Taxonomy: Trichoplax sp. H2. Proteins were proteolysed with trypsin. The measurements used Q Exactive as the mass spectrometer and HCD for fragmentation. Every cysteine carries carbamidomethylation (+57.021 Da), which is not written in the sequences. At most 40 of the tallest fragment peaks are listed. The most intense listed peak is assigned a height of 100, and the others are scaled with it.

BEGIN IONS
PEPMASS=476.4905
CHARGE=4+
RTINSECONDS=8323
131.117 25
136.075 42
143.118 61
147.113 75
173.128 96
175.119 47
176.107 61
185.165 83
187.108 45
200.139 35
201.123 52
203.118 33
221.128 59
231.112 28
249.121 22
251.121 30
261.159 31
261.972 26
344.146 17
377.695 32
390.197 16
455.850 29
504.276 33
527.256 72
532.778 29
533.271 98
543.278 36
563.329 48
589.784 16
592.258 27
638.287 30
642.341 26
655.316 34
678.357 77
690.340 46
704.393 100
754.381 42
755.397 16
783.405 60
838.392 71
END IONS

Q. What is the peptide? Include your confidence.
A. AKDVEFMQSLVQHQDK
Estimated probability: 0.99
Competing matches: n/a

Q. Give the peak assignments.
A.
147.113: y1
200.139: b2
344.146: internal DVE
377.695: y6^2
390.197: y3
527.256: y4
532.778: y9-H2O^2
533.271: y9-NH3^2
543.278: b5
638.287: y5-NH3
655.316: y5
690.340: b6
754.381: y6

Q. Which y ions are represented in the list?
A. y1, y3, y4, y5 and y6.

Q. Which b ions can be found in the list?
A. b2, b5 and b6.

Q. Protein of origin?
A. Importin subunit alpha (TRIADDRAFT_56212, B3RXH6, Trichoplax adhaerens), residues 470 to 485.

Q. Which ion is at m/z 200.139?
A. It is b2 at m/z 200.139: the first 2 residues (AK), charge 1+.